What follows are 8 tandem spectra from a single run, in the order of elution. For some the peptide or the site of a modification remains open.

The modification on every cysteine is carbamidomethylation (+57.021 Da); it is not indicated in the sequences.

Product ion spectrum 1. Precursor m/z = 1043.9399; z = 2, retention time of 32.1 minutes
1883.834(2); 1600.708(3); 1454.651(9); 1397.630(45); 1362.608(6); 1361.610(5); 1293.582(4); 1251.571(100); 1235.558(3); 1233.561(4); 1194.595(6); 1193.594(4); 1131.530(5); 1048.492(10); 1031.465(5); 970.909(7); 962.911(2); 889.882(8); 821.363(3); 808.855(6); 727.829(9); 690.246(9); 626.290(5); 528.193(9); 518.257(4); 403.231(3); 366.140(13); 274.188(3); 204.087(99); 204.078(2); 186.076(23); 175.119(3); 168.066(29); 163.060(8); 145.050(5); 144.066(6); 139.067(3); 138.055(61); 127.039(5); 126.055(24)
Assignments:
138.055	ox HexNAc fragment
144.066	ox HexNAc fragment
168.066	ox HexNAc-2H2O
175.119	y1
186.076	ox HexNAc-H2O
204.087	ox HexNAc
274.188	y2
366.140	ox HexHexNAc
403.231	y3
518.257	y4
528.193	ox Hex2HexNAc
626.290	Y1^2
727.829	Y2^2
808.855	Y3^2
821.363	y7
889.882	Y4^2
970.909	Y5^2
1048.492	Y0
1251.571	Y1
1397.630	Y1+Fuc
1454.651	Y2
1600.708	Y2+Fuc
Likeliest peptide: LN(+1038.38)STDDEVR (90%)
PTMs: an N-glycan of composition HexNAc2Hex3Fuc1 on N2
Molecular formula: C81H135N15O48
Theoretical neutral mass: 2085.8584 Da
Protein's organism: Bombyx mori
Measured neutral mass: 2085.865 Da

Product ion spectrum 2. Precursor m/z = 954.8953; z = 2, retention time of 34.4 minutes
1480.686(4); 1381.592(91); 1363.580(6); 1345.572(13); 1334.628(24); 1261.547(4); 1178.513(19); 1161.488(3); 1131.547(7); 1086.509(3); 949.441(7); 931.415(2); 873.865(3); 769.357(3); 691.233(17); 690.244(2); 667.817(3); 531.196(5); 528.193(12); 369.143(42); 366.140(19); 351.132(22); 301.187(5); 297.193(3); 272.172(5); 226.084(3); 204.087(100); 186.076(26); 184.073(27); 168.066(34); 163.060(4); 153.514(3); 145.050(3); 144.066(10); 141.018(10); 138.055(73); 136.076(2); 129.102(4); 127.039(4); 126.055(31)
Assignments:
138.055	ox HexNAc fragment
144.066	ox HexNAc fragment
168.066	ox HexNAc-2H2O
186.076	ox HexNAc-H2O
204.087	ox HexNAc
272.172	y2
366.140	ox HexHexNAc
528.193	ox Hex2HexNAc
873.865	Y3^2
931.415	y8-H2O
949.441	y8
1178.513	Y0
1381.592	Y1
Likeliest peptide: N(+730.26)DSTTECVPR (90%)
PTMs: an N-glycan of composition HexNAc2Hex2 on N1
Molecular formula: C73H121N17O40S
Theoretical neutral mass: 1907.7677 Da
Protein's organism: Bombyx mori
Measured neutral mass: 1907.776 Da

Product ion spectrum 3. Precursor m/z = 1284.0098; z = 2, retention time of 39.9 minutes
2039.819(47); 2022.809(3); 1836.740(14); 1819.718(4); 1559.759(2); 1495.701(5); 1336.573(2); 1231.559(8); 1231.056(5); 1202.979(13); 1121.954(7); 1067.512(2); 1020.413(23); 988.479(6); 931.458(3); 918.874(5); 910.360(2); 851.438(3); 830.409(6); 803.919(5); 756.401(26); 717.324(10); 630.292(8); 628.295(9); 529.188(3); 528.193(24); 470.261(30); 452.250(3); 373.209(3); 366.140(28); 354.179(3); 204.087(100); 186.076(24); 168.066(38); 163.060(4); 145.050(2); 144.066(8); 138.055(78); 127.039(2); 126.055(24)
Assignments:
138.055	ox HexNAc fragment
144.066	ox HexNAc fragment
168.066	ox HexNAc-2H2O
186.076	ox HexNAc-H2O
204.087	ox HexNAc
366.140	ox HexHexNAc
373.209	y3
452.250	y4-H2O
470.261	y4
528.193	ox Hex2HexNAc
630.292	y5
717.324	y6
830.409	y7
918.874	Y0^2
931.458	y8
988.479	y9
1020.413	Y1^2
1121.954	Y2^2
1202.979	Y3^2
1836.740	Y0
2039.819	Y1
Likeliest peptide: SDEENCN(+730.26)GTLSCPPEK (90%)
PTMs: an N-glycan of composition HexNAc2Hex2 on N7
Molecular formula: C99H159N23O52S2
Theoretical neutral mass: 2565.9946 Da
Protein's organism: Bombyx mori
Measured neutral mass: 2566.005 Da

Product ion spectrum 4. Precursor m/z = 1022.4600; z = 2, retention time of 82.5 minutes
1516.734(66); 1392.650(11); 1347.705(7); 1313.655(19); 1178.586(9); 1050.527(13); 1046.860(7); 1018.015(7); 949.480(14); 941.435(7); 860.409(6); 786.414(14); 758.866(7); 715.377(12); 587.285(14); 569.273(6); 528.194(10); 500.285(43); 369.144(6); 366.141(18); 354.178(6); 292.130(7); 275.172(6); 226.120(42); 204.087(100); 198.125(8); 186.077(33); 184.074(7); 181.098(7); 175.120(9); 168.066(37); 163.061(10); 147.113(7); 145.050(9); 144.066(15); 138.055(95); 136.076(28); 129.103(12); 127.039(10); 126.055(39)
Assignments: none made
Likeliest peptide: unidentified
Measured neutral mass: 2042.905 Da

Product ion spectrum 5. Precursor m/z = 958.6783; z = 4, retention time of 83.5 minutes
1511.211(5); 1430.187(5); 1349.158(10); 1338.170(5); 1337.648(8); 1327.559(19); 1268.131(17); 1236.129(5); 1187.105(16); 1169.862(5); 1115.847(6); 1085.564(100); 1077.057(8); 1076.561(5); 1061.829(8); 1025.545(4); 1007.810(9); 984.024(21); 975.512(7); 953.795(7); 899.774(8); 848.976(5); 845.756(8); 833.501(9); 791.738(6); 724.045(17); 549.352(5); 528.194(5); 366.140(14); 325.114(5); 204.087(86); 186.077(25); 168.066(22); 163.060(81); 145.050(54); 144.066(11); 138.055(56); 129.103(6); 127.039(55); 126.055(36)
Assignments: none made
Likeliest peptide: unidentified
Measured neutral mass: 3830.684 Da

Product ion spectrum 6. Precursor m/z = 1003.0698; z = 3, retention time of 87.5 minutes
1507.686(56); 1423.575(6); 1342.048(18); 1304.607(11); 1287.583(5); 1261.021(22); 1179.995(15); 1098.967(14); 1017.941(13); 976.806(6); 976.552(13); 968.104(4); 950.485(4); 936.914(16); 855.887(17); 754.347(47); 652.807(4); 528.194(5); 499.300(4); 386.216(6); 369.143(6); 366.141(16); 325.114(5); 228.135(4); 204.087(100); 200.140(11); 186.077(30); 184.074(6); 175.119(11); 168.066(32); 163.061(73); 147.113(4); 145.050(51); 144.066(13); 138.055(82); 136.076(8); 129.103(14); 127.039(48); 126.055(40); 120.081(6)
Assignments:
120.081	immonium F
138.055	ox HexNAc fragment
144.066	ox HexNAc fragment
168.066	ox HexNAc-2H2O
175.119	y1
186.077	ox HexNAc-H2O
200.140	a2
204.087	ox HexNAc
228.135	b2
366.141	ox HexHexNAc
528.194	ox Hex2HexNAc
652.807	Y0^2
754.347	Y1^2
855.887	Y2^2
936.914	Y3^2
1017.941	Y4^2
1098.967	Y5^2
1304.607	Y0
1507.686	Y1
Likeliest peptide: LN(+1702.58)ESFWSEHR (90%)
PTMs: an N-glycan of composition HexNAc2Hex8 on N2
Molecular formula: C122H187N19O68
Theoretical neutral mass: 3006.1759 Da
Measured neutral mass: 3006.188 Da

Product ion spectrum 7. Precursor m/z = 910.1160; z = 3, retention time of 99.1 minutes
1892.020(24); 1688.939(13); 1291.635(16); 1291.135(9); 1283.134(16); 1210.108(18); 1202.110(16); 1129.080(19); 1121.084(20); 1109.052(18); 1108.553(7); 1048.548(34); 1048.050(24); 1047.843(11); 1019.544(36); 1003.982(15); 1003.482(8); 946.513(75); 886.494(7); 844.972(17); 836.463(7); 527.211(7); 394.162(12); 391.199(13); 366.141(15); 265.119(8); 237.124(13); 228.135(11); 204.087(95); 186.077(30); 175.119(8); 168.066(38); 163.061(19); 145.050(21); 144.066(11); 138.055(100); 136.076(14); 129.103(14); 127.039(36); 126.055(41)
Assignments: none made
Likeliest peptide: unassigned
Measured neutral mass: 2727.326 Da

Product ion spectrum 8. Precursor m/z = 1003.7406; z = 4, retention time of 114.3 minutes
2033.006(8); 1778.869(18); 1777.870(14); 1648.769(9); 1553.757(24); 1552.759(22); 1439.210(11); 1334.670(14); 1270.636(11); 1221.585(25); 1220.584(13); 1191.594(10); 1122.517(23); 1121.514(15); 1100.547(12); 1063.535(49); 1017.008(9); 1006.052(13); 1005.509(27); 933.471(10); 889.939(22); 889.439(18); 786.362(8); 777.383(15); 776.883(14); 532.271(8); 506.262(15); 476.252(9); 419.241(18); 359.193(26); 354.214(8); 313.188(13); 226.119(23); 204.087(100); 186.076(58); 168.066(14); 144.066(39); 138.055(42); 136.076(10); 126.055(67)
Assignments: none made
Likeliest peptide: not identified
Measured neutral mass: 4010.933 Da

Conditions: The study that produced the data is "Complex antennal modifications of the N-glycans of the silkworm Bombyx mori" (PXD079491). Species of origin: Bombyx mori. Sample conditions: extract: HILIC glycopeptide enrichment, trypsin in-solution digest. The digest was prepared with trypsin. Measured on Q Exactive HF (HCD).